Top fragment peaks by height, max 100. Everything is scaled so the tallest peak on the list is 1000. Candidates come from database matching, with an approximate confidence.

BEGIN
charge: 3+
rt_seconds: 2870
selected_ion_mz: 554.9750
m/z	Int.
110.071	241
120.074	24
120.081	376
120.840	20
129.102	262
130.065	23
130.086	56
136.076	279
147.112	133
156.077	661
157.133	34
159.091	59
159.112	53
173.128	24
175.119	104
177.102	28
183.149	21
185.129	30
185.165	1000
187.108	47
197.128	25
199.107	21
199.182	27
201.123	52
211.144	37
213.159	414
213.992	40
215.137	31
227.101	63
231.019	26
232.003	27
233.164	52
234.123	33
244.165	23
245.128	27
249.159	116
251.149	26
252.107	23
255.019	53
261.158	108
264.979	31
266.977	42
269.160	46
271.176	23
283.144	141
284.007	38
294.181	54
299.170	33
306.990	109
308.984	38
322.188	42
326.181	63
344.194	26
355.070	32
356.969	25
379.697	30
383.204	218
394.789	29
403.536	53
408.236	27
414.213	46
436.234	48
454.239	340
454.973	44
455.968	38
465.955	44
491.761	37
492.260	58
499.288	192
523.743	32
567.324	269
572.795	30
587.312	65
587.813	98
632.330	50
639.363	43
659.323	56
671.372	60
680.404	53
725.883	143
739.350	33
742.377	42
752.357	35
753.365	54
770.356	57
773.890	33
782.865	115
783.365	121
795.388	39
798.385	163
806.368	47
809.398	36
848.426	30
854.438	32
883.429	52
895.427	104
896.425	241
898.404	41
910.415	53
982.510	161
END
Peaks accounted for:
156.077  y1 +H
269.160  y2 +L
326.181  y3 +G
383.204  y4 +G
454.239  y5 +A
567.324  y6 +L
680.404  y7 +L
587.312  y11²⁺
213.159  b2 +VL
982.510  b8
491.761  b8²⁺
251.149  y2-H2O
185.165  a2
157.133  LA-CO internal
185.129  LA internal
252.107  HN internal
299.170  LAGG internal
414.213  YLH internal
110.071  imm. H
136.076  imm. Y
492.260  b8²⁺ M+1
587.813  y11²⁺ M+1
Interpretation: VLYLHNNQLLAGGLH via the M+1 peak 0.90
PTMs: none; Intensity explained: 46%; Source protein: Interleukin-36 receptor antagonist protein (IL36RN, Q9UBH0); Residues: 18-32; Measured neutral mass: 1661.903 Da (M+1 peak); Residues the ladder does not order: V1-L2, Y3-L4, H5-Q8

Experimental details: The sample comes from Homo sapiens. Acquired with HCD fragmentation.